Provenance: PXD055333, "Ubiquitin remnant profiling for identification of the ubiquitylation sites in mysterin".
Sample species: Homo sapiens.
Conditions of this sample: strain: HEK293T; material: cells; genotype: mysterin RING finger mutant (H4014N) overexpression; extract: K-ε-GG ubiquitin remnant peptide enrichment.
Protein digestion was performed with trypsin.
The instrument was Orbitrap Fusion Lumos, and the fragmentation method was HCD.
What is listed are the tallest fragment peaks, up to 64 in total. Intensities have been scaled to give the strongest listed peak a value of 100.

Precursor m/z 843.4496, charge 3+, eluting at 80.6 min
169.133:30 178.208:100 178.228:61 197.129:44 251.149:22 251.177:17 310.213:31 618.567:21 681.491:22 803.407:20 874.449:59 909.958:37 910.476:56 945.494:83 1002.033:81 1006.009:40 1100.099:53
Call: ESLPVIAAPSMWTRPQIK(+114.04)DFK
Confidence in the match: low, 50%
Lower-ranked matches: ESLPVIAAPSMWTRPQIKDFK(+114.04) (low, 40%)
Species: Homo sapiens; Measured neutral mass: 2527.327 Da
Ions assigned for the leading candidate:
- internal PV-CO, 169.133
- internal PV, 197.129
- internal LPV, 310.213
- y13++, 874.449
- y14++, 909.958
- y15++, 945.494
- y16++, 1002.033
- y18++, 1100.099